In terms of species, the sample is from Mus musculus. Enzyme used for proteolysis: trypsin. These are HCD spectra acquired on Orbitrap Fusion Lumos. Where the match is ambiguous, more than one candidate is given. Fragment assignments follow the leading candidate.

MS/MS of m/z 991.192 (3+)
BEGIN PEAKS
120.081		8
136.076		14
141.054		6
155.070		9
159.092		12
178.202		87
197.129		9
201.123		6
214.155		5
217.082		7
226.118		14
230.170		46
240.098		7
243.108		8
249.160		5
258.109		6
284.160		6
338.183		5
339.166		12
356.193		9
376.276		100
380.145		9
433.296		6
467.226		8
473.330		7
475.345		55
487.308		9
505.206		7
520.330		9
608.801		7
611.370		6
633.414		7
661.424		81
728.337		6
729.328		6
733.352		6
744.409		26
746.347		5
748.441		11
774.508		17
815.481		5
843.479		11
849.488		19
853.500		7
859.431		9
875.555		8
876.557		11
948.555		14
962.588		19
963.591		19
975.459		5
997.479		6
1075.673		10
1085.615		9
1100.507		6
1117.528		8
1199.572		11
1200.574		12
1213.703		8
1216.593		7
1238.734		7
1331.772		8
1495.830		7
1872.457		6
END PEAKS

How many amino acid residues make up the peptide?
A total of 24 residues.

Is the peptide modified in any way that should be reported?
Yes, list a TMT 6/10/11-plex tag on K24.

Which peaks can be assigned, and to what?
120.081 imm. F
136.076 imm. Y
159.092 imm. W
201.123 int(LS)
214.155 a2
217.082 int(SE)
230.170 tag ion
243.108 int(NQ)
338.183 b3-H2O
339.166 b3-NH3
356.193 b3
376.276 y1
380.145 int(SEY)
467.226 b4-NH3
475.345 y2
505.206 int(NQFD)
661.424 y3
728.337 b6-H2O
729.328 b6-NH3
746.347 b6
774.508 y4
859.431 b7
875.555 y5
962.588 y6
963.591 y6 M+1
1075.673 y7
1100.507 b10-NH3
1117.528 b10
1199.572 b11-NH3
1200.574 b11-NH3 M+1
1216.593 b11
1238.734 y8

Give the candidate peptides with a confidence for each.
QINQFDLSGNVITSSEYLSTLWVK(tmt)
Confidence in the match: very high, 99%

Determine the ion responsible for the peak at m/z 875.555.
The signal at m/z 875.555 corresponds to y5, namely the last 5 residues (TLWVK), charge 1+.

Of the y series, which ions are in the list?
y1, y2, y3, y4, y5, y6, y7 and y8.

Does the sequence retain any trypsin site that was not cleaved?
None.

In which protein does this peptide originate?
BOS complex subunit NOMO1 (Nomo1, Q6GQT9), residues 1045 to 1068.